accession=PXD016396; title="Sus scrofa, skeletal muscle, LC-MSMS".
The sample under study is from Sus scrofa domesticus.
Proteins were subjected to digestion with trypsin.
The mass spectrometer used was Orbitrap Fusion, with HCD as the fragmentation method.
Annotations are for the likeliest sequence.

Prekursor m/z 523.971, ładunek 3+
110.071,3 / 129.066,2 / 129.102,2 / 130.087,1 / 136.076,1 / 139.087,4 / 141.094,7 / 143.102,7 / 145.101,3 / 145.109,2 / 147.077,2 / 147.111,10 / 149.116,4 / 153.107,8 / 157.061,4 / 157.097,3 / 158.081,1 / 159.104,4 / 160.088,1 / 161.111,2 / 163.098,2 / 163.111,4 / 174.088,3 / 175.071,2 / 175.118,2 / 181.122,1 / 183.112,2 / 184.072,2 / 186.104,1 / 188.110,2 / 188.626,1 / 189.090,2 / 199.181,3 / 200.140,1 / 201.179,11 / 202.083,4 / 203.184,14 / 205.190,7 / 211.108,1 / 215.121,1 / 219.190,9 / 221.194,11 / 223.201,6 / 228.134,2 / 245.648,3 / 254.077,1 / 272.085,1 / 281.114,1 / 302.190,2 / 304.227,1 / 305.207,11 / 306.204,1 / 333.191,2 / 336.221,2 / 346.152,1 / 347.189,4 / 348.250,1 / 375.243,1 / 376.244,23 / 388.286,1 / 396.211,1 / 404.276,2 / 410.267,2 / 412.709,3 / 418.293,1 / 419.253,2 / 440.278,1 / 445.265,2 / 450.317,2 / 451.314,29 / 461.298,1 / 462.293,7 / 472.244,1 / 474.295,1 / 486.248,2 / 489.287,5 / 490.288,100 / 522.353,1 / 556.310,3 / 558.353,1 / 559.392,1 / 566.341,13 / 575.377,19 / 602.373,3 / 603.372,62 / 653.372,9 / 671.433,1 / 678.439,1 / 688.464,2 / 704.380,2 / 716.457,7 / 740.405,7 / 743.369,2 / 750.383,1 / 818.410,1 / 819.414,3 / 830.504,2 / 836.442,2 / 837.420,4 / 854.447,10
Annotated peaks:
| m/z | ion |
|---|---|
| 451.314 | y1 |
| 566.341 | y2 |
| 653.372 | y3 |
| 740.405 | y4 |
| 854.447 | y5 |
| 376.244 | b1 |
| 490.288 | b2 |
| 603.372 | b3 |
| 716.457 | b4 |
| 830.504 | b5 |
| 836.442 | y5-H2O |
| 837.420 | y5-NH3 |
| 348.250 | a1 |
| 462.293 | a2 |
| 575.377 | a3 |
| 688.464 | a4 |
| 147.077 | internal SS-CO |
| 157.061 | internal SS-H2O |
| 174.088 | internal NS-CO |
| 175.071 | internal SS |
| 184.072 | internal NS-H2O |
| 200.140 | internal NL-CO |
| 202.083 | internal NS |
| 228.134 | internal NL |
First choice: (itraq8)-ANLINSSDK(itraq8) (very high, 99%)
Mods: an iTRAQ 8-plex tag on the N-terminus and an iTRAQ 8-plex tag on K9 | Elemental formula: C53[13C]14H116N18[15N]2O22 | Cleavages seen: 8 of 8 | Precursor neutral mass: 1568.891 Da